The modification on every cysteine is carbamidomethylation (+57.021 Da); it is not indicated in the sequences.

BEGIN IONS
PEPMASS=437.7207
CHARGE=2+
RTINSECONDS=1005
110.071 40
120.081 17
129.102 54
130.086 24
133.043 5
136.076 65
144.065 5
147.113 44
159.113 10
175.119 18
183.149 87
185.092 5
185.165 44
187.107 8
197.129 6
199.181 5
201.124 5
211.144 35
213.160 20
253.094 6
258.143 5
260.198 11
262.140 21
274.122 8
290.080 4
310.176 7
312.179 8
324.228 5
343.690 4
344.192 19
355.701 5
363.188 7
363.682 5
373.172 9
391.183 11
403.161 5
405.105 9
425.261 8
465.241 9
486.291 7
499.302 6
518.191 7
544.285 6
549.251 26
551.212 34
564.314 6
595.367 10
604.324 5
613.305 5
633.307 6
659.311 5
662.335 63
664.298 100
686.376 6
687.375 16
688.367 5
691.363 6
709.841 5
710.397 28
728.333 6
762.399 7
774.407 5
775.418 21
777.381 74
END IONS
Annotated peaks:
* 147.11 = y1
* 262.14 = y2
* 391.18 = y3
* 551.21 = y4
* 664.30 = y5
* 777.38 = y6
* 211.14 = b2
* 324.23 = b3
* 613.31 = b5
* 728.33 = b6
* 129.10 = y1-18
* 130.09 = y1-17
* 373.17 = y3-18
* 183.15 = a2
* 274.12 = internal-LC
* 290.08 = internal-CE
* 405.11 = internal-CED
* 518.19 = internal-LCED
* 133.04 = imm. C(cam)
Candidates:
- PLLCEDK (confidence 99%)
Modifications: only the fixed ones | Theoretical neutral mass: 873.4266 Da | Explained intensity: 48% | Protein: NHP2-like protein 1 (Snu13, Q9D0T1) | Organism: Mus musculus | Observed mass: 873.427 Da | Cleavage: one end was not made by the enzyme | Order taken from the database: none

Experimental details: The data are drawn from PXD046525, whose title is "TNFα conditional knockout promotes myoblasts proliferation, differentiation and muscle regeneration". Source organism: Mus musculus. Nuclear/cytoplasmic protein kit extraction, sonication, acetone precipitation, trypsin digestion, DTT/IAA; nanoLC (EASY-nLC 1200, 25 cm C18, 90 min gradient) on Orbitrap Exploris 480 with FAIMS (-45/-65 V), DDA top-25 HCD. The sample: material: primary myoblasts; genotype: floxed control (Tnf flox); time: 2 days differentiation; extract: nuclear protein fraction. The digesting enzyme was trypsin. Acquired on Orbitrap Exploris 480 with HCD.